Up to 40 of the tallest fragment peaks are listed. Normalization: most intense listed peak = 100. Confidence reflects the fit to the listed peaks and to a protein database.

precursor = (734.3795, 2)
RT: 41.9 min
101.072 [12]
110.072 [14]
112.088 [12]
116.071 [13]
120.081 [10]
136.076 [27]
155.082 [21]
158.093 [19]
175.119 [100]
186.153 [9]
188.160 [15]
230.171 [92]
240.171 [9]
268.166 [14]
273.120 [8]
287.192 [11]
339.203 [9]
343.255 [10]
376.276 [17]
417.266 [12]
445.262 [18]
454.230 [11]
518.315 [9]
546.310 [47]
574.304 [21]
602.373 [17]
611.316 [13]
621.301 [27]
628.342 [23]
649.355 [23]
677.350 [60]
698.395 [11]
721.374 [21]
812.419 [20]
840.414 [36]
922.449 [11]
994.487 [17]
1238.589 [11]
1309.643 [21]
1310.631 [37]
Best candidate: [TMT6plex]-GGTTMYPGIADR, toss-up or [TMT6plex]-GGTTMYPGLADR, toss-up
Peak labels for the first candidate: 112.088 (R-NH3 immonium), 136.076 (Y immonium), 155.082 (int. PG), 158.093 (y1-NH3+), 175.119 (y1+), 230.171 (tag ion), 268.166 (int. PGI), 273.120 (y2-NH3+), 287.192 (b1+), 339.203 (int. PGIA), 417.266 (a3+), 445.262 (b3+), 454.230 (int. PGIAD), 518.315 (a4+), 546.310 (b4+), 611.316 (y6-NH3+), 628.342 (y6+), 649.355 (a5+), 677.350 (b5+), 812.419 (a6+), 840.414 (b6+), 922.449 (y8+), 994.487 (b8+)

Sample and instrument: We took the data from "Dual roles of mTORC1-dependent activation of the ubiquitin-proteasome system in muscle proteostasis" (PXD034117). Organism of origin: Mus musculus. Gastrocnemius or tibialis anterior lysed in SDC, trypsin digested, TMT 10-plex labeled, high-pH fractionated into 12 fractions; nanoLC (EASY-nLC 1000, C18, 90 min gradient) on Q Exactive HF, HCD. Sample conditions: material: skeletal muscle. The proteins were cleaved with trypsin. Instrument for these spectra: Q Exactive HF.